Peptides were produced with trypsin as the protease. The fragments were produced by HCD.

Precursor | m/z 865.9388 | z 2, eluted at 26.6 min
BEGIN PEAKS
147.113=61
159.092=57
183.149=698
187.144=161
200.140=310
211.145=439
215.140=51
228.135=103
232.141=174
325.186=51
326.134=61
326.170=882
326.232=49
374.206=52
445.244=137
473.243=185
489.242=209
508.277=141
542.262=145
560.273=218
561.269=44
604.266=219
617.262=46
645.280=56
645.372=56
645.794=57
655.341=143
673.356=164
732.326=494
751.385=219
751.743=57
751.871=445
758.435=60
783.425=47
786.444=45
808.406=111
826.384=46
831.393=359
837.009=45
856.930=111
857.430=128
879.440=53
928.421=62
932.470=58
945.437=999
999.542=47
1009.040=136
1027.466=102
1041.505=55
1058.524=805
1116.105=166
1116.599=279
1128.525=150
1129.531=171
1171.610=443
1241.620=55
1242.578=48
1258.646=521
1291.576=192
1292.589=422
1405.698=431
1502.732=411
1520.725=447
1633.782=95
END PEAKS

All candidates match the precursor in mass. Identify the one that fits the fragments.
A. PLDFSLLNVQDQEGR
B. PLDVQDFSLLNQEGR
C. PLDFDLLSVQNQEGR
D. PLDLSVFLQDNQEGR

Choice A (PLDFSLLNVQDQEGR). Matched fragment ions of the b and y series: 18 for A, 6 for B, 8 for C and 6 for D.

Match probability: 99%
Fragment matches:
183.149 → a2
200.140 → int LN-CO
211.145 → b2
228.135 → int LN
232.141 → y2
326.170 → b3
445.244 → a4
473.243 → b4
489.242 → y4
542.262 → b5-H2O
560.273 → b5
604.266 → y5
655.341 → b6-H2O
673.356 → b6
732.326 → y6
751.871 → y13-H2O 2+
786.444 → b7
808.406 → y14-H2O 2+
831.393 → y7
856.930 → parent-H2O 2+
857.430 → parent-NH3 2+
928.421 → y8-NH3
945.437 → y8
999.542 → b9
1041.505 → y9-NH3
1058.524 → y9
1171.610 → y10
1241.620 → y11-NH3
1258.646 → y11
1405.698 → y12
1502.732 → y13-H2O
1520.725 → y13